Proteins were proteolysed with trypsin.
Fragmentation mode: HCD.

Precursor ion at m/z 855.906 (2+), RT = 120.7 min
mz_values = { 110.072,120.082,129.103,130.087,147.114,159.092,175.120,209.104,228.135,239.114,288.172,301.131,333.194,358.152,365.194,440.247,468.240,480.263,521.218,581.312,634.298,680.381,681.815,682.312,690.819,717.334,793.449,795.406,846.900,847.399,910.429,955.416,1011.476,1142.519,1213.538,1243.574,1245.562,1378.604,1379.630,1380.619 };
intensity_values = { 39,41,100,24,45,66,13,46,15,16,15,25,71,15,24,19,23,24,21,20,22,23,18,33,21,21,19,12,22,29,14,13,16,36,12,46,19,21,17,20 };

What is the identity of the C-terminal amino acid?
Lysine, i.e. K.

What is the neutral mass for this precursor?
That works out to 1709.797 Da: (m/z − 1.00728) × 2.

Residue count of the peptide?
Residue count: 14.

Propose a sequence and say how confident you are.
MKAHTMTDDVTFWK - 99%

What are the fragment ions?
147.11 (y1), 333.19 (y2), 480.26 (y3), 581.31 (y4), 680.38 (y5), 795.41 (y6), 910.43 (y7), 1011.48 (y8), 1142.52 (y9), 1243.57 (y10), 1380.62 (y11), 690.82 (y11^2+), 468.24 (b4), 1378.60 (b12), 129.10 (y1-18), 130.09 (y1-17), 681.82 (y11-18^2+), 717.33 (y12-18^2+), 682.31 (b6-18), 1213.54 (b11-18), 440.25 (a4), 846.90 (precursor-18^2+), 847.40 (precursor-17^2+), 209.10 (AH internal), 239.11 (HT internal), 110.07 (immonium H), 120.08 (immonium F), 159.09 (immonium W)

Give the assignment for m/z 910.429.
You are looking at y7 at m/z 910.429, which corresponds to the last 7 residues (DDVTFWK), charge 1+.